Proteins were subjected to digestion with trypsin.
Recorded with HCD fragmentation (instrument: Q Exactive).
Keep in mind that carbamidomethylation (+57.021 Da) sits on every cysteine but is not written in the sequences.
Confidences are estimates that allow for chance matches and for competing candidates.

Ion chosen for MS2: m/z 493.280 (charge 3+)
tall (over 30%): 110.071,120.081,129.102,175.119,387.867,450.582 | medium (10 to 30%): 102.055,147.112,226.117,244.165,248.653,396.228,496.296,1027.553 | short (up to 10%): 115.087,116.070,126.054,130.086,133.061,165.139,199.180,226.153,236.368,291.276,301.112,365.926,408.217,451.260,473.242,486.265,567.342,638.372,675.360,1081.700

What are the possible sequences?
KPPQFIEAAHIAR - 0.99

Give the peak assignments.
102.055 = imm E, 110.071 = imm H, 120.081 = imm F, 175.119 = y1, 226.153 = b2, 248.653 = y4^2, 450.582 = y12^3, 451.260 = b4, 486.265 = internal PQFI, 496.296 = y4, 567.342 = y5, 638.372 = y6, 675.360 = y12^2, 1027.553 = y9